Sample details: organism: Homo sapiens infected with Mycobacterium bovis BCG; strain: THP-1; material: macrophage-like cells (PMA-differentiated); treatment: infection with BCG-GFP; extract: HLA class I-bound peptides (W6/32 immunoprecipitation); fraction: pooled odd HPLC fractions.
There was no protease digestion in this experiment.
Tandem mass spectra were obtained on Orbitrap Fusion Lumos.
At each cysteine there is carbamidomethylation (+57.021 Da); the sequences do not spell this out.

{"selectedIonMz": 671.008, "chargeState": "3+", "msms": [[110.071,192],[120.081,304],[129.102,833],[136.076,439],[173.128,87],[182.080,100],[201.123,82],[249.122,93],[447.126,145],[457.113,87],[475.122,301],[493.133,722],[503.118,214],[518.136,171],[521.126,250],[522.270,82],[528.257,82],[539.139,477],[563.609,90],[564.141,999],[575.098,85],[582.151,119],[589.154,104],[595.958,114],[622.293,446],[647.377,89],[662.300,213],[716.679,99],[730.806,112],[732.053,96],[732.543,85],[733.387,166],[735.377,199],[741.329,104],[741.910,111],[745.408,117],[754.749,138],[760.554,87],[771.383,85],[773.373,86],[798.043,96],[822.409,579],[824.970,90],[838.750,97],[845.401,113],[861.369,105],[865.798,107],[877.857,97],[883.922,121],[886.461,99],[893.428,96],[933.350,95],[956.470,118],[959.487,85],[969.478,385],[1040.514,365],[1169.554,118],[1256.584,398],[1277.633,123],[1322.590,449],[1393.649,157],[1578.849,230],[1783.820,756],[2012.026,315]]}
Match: VKNLYHSEAFSINFRDA
Probability correct: 0.99
PTMs: none; Molecular formula: C91H135N25O27; Matched intensity: 28%; Cleavages seen: 9 of 16; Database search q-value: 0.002; Protein match: Alpha-1-antiproteinase (SERPINA1, P34955); Neutral mass: 2010.002 Da
Identified fragments: 622.293 = y5, 735.377 = y6, 822.409 = y7, 969.478 = y8, 1040.514 = y9, 1169.554 = y10, 1256.584 = y11, 1393.649 = y12, 956.470 = y16^2, 528.257 = internal NLYH, 110.071 = immonium H, 120.081 = immonium F, 136.076 = immonium Y